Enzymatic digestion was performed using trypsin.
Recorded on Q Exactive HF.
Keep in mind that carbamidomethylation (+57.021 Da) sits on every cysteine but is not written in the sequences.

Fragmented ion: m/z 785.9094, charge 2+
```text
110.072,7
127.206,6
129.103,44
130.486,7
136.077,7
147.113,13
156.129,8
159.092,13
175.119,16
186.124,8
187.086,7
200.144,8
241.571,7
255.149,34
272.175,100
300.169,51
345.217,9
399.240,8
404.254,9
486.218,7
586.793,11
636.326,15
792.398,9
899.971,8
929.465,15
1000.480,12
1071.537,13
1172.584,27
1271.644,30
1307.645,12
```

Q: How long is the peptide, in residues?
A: Peptide length = 14 residues.

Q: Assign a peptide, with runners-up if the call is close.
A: {"WIVTAAHCVETGVK": 0.99}

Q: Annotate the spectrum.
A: 110.07 -> H immonium, 129.10 -> y_1-H2O, 147.11 -> y_1, 159.09 -> W immonium, 272.18 -> a_2, 300.17 -> b_2, 399.24 -> b_3, 404.25 -> y_4, 586.79 -> y_11²⁺, 636.33 -> y_12²⁺, 792.40 -> y_7, 929.47 -> y_8, 1000.48 -> y_9, 1071.54 -> y_10, 1172.58 -> y_11, 1271.64 -> y_12, 1307.65 -> b_12-H2O

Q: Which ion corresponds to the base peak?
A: You are looking at a_2 at m/z 272.175, which corresponds to the first 2 residues (WI), charge 1+, minus CO.